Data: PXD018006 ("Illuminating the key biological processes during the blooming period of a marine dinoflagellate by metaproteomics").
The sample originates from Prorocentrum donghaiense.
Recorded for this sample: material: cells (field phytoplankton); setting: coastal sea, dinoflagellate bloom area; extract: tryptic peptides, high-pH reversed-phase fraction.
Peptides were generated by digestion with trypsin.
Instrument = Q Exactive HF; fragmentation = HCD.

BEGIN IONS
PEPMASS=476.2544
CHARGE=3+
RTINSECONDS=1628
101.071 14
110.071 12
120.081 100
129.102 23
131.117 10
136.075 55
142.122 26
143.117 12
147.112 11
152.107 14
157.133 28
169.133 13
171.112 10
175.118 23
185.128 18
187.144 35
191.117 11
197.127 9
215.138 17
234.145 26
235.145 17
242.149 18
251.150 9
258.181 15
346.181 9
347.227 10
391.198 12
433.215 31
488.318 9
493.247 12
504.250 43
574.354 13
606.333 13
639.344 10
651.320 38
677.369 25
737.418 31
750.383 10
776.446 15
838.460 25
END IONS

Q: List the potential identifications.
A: IHGQGIAVFASGNR
Assignment confidence: 0.99

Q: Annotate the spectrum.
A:
Imm-Q 101.071
Imm-H 110.071
Imm-F 120.081
GI-CO internal 143.117
IA-CO internal 157.133
GI internal 171.112
y1 175.118
IA internal 185.128
GIA internal 242.149
b2 251.150
y3 346.181
y4 433.215
b5 493.247
y5 504.250
b6 606.333
y6 651.320
b7 677.369
y7 750.383
b8 776.446